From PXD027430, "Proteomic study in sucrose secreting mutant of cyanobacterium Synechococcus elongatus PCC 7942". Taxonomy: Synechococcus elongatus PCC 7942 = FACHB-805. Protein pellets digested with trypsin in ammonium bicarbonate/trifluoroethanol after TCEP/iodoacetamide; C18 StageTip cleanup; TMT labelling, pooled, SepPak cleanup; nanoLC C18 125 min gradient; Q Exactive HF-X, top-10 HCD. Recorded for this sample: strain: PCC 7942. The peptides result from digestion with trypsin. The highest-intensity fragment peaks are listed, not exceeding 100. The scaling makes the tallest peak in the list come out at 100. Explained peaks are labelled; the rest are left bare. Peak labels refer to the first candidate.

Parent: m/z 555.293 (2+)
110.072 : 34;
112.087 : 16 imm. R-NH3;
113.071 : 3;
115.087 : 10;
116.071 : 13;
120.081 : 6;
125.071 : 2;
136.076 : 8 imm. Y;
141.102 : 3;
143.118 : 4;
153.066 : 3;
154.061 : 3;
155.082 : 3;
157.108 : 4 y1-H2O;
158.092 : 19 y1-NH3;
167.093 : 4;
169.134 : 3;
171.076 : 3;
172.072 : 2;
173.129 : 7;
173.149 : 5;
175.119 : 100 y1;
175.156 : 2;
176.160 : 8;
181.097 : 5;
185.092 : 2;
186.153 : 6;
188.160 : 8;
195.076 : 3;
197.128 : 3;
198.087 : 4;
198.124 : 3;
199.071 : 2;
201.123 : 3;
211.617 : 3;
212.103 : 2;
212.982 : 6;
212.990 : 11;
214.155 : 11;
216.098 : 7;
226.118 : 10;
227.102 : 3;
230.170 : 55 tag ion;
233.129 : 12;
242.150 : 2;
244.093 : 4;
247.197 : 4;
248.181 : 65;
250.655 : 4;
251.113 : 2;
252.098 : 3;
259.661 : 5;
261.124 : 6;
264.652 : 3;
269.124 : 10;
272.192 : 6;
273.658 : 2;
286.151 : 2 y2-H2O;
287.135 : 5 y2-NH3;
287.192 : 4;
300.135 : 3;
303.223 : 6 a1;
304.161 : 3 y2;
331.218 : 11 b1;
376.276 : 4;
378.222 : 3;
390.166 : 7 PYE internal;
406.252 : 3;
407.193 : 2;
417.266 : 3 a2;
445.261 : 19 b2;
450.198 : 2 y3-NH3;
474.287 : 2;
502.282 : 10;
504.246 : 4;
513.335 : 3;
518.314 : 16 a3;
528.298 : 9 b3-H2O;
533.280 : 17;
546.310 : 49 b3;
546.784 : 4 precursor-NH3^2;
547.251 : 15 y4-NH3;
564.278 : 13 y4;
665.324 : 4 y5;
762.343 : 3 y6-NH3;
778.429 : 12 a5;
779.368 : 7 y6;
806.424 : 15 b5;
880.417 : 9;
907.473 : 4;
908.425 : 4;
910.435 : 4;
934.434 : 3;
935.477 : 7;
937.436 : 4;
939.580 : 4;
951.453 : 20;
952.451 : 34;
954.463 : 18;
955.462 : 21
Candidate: (tmt)-TNTPYER (95%)
Modified residues: a TMT 6/10/11-plex tag on the N-terminus
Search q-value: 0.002
Measured neutral mass: 1108.571 Da
Order not fixed by the main ion series: P4-Y5